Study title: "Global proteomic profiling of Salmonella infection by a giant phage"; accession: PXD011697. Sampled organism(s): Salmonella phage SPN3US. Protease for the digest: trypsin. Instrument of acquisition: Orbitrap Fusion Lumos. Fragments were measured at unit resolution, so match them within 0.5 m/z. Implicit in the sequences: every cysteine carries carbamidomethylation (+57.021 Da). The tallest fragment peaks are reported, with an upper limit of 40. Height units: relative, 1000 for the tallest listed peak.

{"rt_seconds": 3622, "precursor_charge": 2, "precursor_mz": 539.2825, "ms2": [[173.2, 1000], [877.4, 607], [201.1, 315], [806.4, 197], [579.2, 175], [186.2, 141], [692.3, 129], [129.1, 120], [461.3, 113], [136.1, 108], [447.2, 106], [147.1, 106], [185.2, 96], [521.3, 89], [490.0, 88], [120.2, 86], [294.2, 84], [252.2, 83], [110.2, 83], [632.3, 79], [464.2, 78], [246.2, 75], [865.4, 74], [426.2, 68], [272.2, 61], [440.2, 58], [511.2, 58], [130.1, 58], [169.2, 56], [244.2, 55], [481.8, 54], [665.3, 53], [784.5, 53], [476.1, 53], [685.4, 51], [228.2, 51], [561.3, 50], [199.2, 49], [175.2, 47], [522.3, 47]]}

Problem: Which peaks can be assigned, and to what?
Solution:
- y1 +K, 147.1
- y2 +V, 246.2
- y3 +W[Dioxidation], 464.2
- y4 +D, 579.2
- y5 +I, 692.3
- y6 +N, 806.4
- y7 +A, 877.4
- b2 +SI, 201.1
- b3 +A, 272.2
- y1-18, 129.1
- y2-18, 228.2
- y3-17, 447.2
- y4-18, 561.3
- a2, 173.2
- a3, 244.2

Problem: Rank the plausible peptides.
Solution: SIANIDW[Dioxidation]VK (0.90)